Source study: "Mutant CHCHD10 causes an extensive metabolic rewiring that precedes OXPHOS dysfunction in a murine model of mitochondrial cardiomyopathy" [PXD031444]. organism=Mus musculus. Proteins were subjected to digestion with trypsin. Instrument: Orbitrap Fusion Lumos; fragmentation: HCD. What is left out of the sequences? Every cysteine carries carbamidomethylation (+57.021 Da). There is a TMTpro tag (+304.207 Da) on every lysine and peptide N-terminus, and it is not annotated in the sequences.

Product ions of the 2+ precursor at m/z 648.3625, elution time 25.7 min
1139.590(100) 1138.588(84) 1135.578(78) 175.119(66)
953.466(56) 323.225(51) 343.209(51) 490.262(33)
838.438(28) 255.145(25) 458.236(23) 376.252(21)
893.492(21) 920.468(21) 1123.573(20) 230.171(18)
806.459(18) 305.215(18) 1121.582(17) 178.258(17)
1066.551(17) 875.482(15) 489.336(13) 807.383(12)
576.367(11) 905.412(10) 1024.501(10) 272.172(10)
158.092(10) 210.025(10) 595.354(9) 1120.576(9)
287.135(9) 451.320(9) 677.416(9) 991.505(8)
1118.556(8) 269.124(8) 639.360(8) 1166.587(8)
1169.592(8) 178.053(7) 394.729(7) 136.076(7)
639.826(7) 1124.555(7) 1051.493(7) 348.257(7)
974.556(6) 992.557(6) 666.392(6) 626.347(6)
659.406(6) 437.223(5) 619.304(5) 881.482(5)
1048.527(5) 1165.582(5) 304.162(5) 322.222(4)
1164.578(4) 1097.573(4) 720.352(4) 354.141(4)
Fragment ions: 175.12 (y1 +R), 304.16 (y2 +E), 490.26 (y4 +SV), 619.30 (y5 +E), 720.35 (y6 +T), 807.38 (y7 +S), 920.47 (y8 +L), 376.25 (b1 +A), 489.34 (b2 +L), 576.37 (b3 +S), 677.42 (b4 +T), 806.46 (b5 +E), 893.49 (b6 +S), 992.56 (b7 +V), 158.09 (y1-NH3), 287.14 (y2-NH3), 659.41 (b4-H2O), 875.48 (b6-H2O), 974.56 (b7-H2O), 348.26 (a1), 639.36 (p-H2O++), 305.22 (whole tag)
Plausible peptides:
#1 ALSTESVER, confident
Theoretical neutral mass: 1294.7053 Da; Share of listed intensity explained: 29%; Backbone bonds with an ion: 8 of 8; Source protein: [Pyruvate dehydrogenase (acetyl-transferring)] kinase isozyme 1, mitochondrial (Pdk1, Q8BFP9); Residues: 389-397; Organism: Mus musculus; Stretches of unproven order: none